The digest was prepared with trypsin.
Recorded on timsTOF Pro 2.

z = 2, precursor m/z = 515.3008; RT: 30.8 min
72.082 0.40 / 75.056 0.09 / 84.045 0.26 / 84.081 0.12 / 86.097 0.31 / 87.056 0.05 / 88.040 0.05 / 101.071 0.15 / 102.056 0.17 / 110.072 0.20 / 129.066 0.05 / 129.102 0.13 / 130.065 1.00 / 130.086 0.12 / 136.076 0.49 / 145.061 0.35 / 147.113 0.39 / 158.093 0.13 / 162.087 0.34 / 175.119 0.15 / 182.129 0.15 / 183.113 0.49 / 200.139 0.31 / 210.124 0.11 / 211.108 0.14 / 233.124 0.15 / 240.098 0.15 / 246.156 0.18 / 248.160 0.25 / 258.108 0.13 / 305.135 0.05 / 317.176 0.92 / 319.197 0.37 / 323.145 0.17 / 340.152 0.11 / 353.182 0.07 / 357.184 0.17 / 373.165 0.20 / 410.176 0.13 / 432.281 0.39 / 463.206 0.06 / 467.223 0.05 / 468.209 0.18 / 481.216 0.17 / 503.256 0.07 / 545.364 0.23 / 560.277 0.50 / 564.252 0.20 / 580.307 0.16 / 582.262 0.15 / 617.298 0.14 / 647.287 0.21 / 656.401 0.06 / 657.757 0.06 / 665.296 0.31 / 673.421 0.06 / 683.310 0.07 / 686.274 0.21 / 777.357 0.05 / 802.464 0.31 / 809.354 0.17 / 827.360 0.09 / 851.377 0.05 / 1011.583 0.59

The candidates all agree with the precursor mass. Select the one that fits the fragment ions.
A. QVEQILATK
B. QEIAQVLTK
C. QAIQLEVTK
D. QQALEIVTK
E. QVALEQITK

Answer: A
b and y ions that find a matching peak: 7 for A, 3 for B, 2 for C, 2 for D and 3 for E.

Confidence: 0.99
Peak assignments: 147.113 [y1 +K], 248.160 [y2 +T], 319.197 [y3 +A], 432.281 [y4 +L], 545.364 [y5 +I], 673.421 [y6 +Q], 802.464 [y7 +E], 129.102 [y1-H2O], 130.086 [y1-NH3], 656.401 [y6-NH3], 210.124 [b2-H2O], 211.108 [b2-NH3], 340.152 [b3-NH3], 467.223 [b4-H2O], 468.209 [b4-NH3], 580.307 [b5-H2O], 101.071 [a1], 200.139 [a2], 72.082 [imm V], 84.045 [imm E-H2O], 84.081 [imm K-NH3], 86.097 [imm L/I], 102.056 [imm E]